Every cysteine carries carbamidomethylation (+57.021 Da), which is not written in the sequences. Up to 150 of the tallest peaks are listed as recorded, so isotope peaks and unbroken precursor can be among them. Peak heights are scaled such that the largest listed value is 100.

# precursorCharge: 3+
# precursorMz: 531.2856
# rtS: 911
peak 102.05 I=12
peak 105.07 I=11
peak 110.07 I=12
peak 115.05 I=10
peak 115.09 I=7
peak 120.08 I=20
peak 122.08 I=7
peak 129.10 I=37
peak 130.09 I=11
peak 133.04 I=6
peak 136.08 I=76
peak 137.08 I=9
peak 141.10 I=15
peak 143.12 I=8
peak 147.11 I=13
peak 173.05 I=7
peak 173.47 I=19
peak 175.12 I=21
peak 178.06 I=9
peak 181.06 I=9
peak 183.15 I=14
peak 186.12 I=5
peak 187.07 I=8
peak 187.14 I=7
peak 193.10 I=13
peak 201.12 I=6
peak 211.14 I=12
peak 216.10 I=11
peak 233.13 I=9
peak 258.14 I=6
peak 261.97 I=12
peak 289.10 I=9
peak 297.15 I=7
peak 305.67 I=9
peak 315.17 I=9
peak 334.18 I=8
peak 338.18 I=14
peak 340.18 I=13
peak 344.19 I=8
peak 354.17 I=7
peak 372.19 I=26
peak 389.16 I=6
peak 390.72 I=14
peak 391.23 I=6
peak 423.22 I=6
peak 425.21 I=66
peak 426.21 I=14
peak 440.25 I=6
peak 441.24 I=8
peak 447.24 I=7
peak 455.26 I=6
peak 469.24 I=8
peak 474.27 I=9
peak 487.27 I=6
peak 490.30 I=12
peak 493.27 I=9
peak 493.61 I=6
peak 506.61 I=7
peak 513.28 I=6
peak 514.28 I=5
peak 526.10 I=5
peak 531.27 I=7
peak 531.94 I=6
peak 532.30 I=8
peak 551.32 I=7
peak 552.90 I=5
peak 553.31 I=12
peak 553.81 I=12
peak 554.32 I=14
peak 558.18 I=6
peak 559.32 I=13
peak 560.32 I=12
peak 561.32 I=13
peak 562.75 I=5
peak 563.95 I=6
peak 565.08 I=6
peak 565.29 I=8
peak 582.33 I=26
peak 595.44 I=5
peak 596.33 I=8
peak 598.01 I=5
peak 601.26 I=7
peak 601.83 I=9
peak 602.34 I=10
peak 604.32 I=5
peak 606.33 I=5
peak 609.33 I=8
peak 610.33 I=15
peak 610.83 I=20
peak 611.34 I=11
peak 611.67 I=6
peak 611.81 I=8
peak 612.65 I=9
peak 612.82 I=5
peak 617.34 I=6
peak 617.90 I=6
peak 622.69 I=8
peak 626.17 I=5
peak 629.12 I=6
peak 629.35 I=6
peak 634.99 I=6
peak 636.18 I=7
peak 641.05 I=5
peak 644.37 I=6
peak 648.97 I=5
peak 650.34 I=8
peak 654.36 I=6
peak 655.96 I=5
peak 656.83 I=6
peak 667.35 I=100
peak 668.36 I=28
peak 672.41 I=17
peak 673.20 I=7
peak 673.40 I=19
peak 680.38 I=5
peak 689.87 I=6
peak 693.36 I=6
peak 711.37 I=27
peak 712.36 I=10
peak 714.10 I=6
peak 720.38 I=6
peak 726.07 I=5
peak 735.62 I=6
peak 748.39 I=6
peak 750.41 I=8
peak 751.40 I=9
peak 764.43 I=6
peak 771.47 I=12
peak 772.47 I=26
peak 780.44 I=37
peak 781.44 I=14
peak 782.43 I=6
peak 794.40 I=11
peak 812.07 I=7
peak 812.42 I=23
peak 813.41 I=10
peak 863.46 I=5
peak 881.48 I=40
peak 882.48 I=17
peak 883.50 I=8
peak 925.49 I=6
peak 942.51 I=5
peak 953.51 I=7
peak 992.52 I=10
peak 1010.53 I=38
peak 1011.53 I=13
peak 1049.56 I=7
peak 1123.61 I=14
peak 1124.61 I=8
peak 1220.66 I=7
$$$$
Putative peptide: none found

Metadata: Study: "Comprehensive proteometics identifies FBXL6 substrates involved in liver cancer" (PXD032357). Organism of origin: Mus musculus. Sample conditions: material: liver tissue; health: normal tissue. Protease used: trypsin. Instrument and fragmentation method: Orbitrap Fusion, HCD.